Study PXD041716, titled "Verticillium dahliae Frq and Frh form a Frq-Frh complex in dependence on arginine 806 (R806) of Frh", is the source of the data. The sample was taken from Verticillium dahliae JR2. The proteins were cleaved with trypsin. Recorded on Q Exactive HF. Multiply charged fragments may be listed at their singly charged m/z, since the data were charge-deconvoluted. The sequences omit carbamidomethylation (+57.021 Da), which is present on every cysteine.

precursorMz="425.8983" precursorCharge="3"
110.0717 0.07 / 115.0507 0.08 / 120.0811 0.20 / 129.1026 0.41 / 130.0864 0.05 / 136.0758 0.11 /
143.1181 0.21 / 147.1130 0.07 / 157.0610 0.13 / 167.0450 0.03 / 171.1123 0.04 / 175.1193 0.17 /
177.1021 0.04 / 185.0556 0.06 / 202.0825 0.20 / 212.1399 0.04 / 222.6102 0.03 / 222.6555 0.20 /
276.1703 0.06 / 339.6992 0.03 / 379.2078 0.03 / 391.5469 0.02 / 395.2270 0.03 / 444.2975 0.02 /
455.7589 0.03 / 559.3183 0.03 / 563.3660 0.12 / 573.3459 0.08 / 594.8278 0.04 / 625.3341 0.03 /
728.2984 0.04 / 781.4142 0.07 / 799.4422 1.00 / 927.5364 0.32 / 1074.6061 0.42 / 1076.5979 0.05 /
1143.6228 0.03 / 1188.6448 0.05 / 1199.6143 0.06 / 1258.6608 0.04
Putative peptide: SNFKPEELRR, probability 99%
Mods: none; Calculated mass: 1274.6731 Da; Error: -0.0 ppm; Matched intensity: 61%; Protein: Importin subunit alpha (BJF96_g5895, A0A2J8C101); Location: 18-27; Organism: Verticillium dahliae; Order taken from the database: P5-E6, L8-R9
Peak identities: 120.0811: immonium F; 175.1193: y1; 185.0556: b2-17; 202.0825: b2; 222.6555: y3^2; 276.1703: int FK; 455.7589: y7-17^2; 573.3459: y4; 594.8278: y9^2; 625.3341: int PEELR; 799.4422: y6; 927.5364: y7; 1074.6061: y8; 1188.6448: y9